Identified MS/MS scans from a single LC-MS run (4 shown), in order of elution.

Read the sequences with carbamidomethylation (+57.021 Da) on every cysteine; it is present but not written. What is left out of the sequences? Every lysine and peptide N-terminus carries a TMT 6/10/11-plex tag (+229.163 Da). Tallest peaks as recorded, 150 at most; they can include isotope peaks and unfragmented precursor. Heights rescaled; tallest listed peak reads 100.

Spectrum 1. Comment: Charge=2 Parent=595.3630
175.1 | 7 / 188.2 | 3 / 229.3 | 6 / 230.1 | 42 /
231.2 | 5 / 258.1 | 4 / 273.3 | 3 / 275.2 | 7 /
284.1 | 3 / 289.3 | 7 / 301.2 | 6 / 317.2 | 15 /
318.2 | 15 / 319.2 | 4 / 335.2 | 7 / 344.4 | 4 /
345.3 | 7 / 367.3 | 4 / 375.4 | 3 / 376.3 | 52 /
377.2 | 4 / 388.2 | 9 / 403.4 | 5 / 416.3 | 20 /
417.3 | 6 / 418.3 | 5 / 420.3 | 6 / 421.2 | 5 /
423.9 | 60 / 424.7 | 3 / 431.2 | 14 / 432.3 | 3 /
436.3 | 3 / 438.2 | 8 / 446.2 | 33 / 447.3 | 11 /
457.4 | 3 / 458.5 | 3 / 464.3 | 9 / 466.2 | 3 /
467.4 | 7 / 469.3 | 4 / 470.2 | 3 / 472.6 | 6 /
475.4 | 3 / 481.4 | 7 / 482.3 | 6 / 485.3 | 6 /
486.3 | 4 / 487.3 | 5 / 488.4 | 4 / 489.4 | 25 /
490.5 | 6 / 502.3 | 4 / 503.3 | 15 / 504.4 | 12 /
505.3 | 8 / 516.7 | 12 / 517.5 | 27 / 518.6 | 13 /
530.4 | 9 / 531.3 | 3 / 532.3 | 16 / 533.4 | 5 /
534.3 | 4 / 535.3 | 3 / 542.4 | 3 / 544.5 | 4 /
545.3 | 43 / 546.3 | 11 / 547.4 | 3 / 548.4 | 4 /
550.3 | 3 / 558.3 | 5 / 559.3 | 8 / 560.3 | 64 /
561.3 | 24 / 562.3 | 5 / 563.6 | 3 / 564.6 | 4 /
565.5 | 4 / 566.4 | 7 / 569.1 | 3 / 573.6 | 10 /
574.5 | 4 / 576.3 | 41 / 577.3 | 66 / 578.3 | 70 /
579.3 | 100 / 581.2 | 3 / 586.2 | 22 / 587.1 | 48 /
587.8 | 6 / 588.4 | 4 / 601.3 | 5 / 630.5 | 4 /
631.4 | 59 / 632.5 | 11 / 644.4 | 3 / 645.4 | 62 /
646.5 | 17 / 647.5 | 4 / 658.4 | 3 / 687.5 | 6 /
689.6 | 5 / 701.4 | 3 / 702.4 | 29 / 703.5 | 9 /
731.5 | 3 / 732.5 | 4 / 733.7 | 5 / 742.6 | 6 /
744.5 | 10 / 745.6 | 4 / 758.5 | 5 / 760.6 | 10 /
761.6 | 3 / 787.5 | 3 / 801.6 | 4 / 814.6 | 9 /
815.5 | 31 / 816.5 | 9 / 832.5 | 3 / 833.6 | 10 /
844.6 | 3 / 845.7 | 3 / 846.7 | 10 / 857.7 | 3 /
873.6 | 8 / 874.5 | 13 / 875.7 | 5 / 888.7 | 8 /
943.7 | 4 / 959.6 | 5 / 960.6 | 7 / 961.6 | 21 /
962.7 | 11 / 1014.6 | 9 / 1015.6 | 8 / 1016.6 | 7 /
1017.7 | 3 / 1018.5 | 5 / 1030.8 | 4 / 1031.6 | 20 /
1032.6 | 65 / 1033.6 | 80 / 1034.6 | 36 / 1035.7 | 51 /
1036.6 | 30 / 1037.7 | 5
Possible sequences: {"SEVPTAK": "95%"}
Molecular formula: C47[13C]8H94N10[15N]2O16
Calculated mass: 1188.7120 Da
Intensity explained: 17%
Bond coverage: 5 of 6
From protein: VanY D-Ala-D-Ala carboxypeptidase. Metallo peptidase. MEROPS family M15B (Synpcc7942_1672, Q31ML7)
Species: Synechococcus elongatus
Peak labels: 289.3 = a1, 317.2 = b1, 376.3 = y1, 377.2 = y1 isotope, 446.2 = b2, 517.5 = a3, 530.4 = y3-H2O, 545.3 = b3, 546.3 = b3 isotope, 548.4 = y3, 586.2 = precursor-H2O++, 645.4 = y4, 646.5 = y4 isotope, 744.5 = y5, 745.6 = y5 isotope, 814.6 = b6, 873.6 = y6

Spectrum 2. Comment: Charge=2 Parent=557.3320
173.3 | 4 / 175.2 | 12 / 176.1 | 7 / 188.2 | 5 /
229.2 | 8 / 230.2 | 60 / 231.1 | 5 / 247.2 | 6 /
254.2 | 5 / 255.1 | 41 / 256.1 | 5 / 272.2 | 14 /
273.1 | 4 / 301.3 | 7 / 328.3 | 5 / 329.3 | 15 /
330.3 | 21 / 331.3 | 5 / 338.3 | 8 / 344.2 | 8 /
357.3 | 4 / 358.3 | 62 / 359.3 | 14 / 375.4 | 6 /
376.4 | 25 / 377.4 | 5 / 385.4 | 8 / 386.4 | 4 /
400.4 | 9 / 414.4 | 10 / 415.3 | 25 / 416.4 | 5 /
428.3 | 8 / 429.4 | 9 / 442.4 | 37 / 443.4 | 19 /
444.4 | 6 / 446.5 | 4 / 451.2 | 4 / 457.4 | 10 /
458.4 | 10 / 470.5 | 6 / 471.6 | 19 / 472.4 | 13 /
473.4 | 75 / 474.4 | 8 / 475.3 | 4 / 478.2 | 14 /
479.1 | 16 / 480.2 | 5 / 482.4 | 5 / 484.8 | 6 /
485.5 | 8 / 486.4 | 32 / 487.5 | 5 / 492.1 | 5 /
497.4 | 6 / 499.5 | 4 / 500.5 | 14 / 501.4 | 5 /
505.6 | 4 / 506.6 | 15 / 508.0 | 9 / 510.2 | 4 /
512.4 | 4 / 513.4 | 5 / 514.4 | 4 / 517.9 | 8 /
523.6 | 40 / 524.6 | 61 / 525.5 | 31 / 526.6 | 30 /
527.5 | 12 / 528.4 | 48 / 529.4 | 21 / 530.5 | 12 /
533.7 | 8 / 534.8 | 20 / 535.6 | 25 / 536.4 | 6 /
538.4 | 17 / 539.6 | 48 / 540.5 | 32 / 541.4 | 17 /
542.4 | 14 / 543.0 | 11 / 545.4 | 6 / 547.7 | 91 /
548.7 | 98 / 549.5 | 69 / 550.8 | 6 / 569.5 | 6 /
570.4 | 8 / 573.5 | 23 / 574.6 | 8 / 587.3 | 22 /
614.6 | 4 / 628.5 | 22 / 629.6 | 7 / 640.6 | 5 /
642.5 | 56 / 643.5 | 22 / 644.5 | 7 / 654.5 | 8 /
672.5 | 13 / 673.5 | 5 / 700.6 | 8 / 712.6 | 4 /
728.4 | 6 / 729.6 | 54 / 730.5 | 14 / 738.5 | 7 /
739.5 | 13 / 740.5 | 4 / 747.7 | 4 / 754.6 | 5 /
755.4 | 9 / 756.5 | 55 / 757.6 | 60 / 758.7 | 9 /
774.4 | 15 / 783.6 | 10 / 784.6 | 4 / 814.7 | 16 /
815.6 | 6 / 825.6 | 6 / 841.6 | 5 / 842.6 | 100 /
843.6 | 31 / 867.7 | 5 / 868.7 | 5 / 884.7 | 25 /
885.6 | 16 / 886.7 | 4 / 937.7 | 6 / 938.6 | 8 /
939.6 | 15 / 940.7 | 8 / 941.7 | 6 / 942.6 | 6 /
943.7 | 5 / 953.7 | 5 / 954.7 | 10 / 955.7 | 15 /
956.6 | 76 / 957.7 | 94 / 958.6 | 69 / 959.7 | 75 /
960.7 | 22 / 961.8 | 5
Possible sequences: {"QIGGGSPLR": "98%"}
Molecular formula: C45[13C]4H85N14[15N]O14
Calculated mass: 1112.6505 Da
Intensity explained: 21%
Bond coverage: 7 of 8
From protein: Ferrochelatase (hemH, Q31S00)
Species: Synechococcus elongatus
Peak labels: 175.2 = y1, 330.3 = a1, 358.3 = b1, 359.3 = b1 isotope, 385.4 = y3, 500.5 = a3, 512.4 = y5-NH3, 528.4 = b3, 529.4 = y5, 548.7 = precursor-H2O++, 642.5 = b5, 643.5 = y7, 644.5 = y7 isotope, 729.6 = b6, 730.5 = b6 isotope, 738.5 = y8-H2O, 739.5 = y8-NH3, 740.5 = y8-NH3 isotope, 756.5 = y8, 939.6 = b8, 940.7 = b8 isotope

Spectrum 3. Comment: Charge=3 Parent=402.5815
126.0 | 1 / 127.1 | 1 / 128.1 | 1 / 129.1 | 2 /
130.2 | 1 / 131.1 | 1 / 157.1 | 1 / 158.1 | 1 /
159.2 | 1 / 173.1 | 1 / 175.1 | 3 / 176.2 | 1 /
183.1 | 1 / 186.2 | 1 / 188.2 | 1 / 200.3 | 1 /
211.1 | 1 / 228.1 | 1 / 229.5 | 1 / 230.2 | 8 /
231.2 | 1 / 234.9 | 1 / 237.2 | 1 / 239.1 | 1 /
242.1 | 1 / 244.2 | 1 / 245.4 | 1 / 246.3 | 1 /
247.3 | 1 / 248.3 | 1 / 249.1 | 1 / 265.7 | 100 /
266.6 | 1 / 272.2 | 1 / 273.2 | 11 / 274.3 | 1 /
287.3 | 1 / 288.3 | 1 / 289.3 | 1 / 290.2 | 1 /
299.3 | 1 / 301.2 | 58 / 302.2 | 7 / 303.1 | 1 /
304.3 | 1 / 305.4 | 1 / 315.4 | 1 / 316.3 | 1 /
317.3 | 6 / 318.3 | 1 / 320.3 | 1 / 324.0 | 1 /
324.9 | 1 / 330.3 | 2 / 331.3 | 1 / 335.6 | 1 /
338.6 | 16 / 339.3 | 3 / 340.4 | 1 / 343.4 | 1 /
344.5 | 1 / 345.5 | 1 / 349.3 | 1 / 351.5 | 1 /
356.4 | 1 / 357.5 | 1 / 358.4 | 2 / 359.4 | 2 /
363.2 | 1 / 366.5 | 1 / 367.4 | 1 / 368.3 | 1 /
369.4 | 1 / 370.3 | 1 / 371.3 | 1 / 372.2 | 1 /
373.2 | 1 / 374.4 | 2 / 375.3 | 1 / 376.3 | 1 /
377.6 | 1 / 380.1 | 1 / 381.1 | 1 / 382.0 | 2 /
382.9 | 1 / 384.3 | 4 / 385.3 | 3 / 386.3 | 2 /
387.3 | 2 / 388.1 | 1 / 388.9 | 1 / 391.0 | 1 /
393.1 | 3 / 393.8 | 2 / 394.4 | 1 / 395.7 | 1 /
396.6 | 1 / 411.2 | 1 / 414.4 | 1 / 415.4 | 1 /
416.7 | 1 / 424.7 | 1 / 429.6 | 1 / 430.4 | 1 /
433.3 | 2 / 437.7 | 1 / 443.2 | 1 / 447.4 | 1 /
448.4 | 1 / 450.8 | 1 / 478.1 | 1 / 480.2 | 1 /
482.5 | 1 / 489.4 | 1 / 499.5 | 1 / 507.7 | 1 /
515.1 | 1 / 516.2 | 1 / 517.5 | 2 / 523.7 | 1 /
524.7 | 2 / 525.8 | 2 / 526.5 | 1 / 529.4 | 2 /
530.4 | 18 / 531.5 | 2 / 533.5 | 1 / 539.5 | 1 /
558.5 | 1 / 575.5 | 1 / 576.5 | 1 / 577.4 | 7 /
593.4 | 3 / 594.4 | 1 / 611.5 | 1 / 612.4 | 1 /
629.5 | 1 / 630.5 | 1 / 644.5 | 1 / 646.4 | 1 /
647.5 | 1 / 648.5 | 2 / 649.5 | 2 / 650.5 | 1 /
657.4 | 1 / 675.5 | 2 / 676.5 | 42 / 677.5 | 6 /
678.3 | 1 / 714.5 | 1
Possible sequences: {"AEFVPGK": "98%"}
Molecular formula: C51[13C]8H94N10[15N]2O14
Calculated mass: 1204.7222 Da
Intensity explained: 65%
Bond coverage: 3 of 6
From protein: Photosystem II extrinsic protein O (psbO, P11472)
Species: Synechococcus elongatus
Peak labels: 265.7 = y3++, 273.2 = a1, 301.2 = b1, 338.6 = b4++, 358.4 = y1-H2O, 530.4 = y3, 531.5 = y3 isotope, 577.4 = b3, 676.5 = b4, 677.5 = b4 isotope

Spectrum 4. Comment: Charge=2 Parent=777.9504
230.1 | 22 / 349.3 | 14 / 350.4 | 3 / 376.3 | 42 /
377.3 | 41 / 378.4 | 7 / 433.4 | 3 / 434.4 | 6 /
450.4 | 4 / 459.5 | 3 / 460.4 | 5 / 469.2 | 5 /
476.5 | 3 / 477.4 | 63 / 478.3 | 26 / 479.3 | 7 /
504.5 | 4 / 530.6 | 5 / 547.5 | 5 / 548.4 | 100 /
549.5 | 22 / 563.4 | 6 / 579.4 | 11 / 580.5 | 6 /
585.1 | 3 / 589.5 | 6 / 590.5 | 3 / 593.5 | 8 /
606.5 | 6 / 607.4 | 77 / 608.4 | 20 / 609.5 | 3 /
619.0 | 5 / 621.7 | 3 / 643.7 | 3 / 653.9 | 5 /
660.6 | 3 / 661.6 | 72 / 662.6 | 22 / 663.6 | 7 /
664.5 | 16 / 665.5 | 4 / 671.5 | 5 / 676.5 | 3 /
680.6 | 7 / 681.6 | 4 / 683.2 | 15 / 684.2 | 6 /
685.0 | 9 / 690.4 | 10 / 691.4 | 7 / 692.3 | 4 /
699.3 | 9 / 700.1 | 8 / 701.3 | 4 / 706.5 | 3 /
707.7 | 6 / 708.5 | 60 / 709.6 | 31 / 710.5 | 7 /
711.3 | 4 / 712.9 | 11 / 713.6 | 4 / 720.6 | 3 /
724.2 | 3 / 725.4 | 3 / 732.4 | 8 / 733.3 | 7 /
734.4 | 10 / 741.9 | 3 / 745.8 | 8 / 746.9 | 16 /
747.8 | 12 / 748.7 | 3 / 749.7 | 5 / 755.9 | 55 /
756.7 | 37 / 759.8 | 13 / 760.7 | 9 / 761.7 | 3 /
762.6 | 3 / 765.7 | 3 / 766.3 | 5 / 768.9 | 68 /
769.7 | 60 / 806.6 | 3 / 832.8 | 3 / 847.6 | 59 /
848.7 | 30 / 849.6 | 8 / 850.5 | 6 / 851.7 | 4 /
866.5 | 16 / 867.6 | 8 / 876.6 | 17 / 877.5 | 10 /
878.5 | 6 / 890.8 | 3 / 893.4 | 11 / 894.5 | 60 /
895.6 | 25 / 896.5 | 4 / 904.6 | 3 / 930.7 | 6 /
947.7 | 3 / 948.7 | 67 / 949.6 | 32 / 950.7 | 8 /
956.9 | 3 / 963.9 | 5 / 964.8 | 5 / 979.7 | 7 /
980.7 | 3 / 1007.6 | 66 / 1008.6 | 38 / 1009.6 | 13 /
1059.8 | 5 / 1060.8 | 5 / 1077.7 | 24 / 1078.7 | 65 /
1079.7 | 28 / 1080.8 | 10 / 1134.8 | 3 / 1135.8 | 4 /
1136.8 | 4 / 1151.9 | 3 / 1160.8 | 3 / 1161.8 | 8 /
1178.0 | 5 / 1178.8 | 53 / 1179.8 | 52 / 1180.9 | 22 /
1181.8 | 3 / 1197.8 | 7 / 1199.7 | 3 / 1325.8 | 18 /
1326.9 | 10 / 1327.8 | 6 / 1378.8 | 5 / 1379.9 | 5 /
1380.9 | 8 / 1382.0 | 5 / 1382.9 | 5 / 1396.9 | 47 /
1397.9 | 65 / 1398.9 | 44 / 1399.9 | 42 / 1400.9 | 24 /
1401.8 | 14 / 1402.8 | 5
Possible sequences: {"FTETWLATK": "99%"}
Molecular formula: C68[13C]8H117N13[15N]2O19
Calculated mass: 1553.8859 Da
Intensity explained: 53%
Bond coverage: 8 of 8
From protein: Cell division protein Ftn2 (Synpcc7942_1943, Q93AK0)
Species: Synechococcus elongatus
Peak labels: 349.3 = a1, 376.3 = y1, 450.4 = a2, 477.4 = y2, 478.3 = b2, 479.3 = b2 isotope, 548.4 = y3, 549.5 = y3 isotope, 579.4 = a3, 589.5 = b3-H2O, 607.4 = b3, 608.4 = b3 isotope, 661.6 = y4, 662.6 = y4 isotope, 690.4 = b4-H2O, 708.5 = b4, 709.6 = b4 isotope, 768.9 = precursor-H2O++, 847.6 = y5, 848.7 = y5 isotope, 866.5 = a5, 876.6 = b5-H2O, 877.5 = b5-H2O isotope, 894.5 = b5, 895.6 = b5 isotope, 930.7 = y6-H2O, 948.7 = y6, 949.6 = y6 isotope, 1007.6 = b6, 1008.6 = b6 isotope, 1059.8 = y7-H2O, 1077.7 = y7, 1078.7 = b7, 1079.7 = b7 isotope, 1160.8 = y8-H2O, 1178.8 = y8

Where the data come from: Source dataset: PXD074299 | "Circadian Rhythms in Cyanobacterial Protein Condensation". The origin of the sample is Synechococcus elongatus PCC 7942 = FACHB-805. Recorded for this sample: strain: PCC 7942; time: dusk; extract: insoluble pellet fraction. Digested with trypsin. The fragmentation method was CID, and the measurements were made on Orbitrap Fusion Lumos. The fragment scans are low resolution (about ±0.5 m/z).